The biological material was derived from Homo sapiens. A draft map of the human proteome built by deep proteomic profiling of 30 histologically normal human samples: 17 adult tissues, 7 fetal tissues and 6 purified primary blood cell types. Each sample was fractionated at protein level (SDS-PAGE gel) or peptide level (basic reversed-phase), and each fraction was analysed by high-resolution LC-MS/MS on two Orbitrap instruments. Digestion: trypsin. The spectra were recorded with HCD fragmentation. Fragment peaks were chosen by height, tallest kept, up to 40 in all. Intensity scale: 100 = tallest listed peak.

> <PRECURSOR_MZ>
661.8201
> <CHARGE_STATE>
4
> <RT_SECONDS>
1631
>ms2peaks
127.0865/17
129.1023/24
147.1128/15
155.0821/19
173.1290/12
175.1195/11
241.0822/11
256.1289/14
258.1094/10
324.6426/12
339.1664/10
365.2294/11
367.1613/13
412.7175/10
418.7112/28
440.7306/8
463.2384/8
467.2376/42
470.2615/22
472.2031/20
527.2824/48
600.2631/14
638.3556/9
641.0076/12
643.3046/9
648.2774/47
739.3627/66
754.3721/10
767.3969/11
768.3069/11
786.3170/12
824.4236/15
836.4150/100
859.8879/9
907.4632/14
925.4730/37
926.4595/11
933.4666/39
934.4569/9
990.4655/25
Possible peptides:
- KHVTTAEGTPGTTDQEGPPPDGPPEK via the M+1 peak: 0.90
Formula: C112H175N31O43
Monoisotopic mass: 2642.2460 Da
Bonds covered: 11 of 25
Protein match: AT-rich interactive domain-containing protein 1A (ARID1A, O14497)
Observed mass: 2643.251 Da (M+1 peak)
Residues the ladder does not order: K1-V3, T4-A6, P10-G17, P20-D21, P23-E25
Matched peaks:
int. PG-CO: 127.0865
y1-H2O: 129.1023
y1: 147.1128
int. PG: 155.0821
int. GTP: 256.1289
int. QE: 258.1094
b3: 365.2294
int. PPDG: 367.1613
b8²⁺: 412.7175
y8²⁺: 418.7112
b9²⁺: 463.2384
y9²⁺: 467.2376
y4: 470.2615
int. PGTTD: 472.2031
y5: 527.2824
int. PGTTDQ: 600.2631
b6: 638.3556
y7: 739.3627
b7: 767.3969
b8: 824.4236
y8: 836.4150
b9-H2O: 907.4632
b9: 925.4730
y9: 933.4666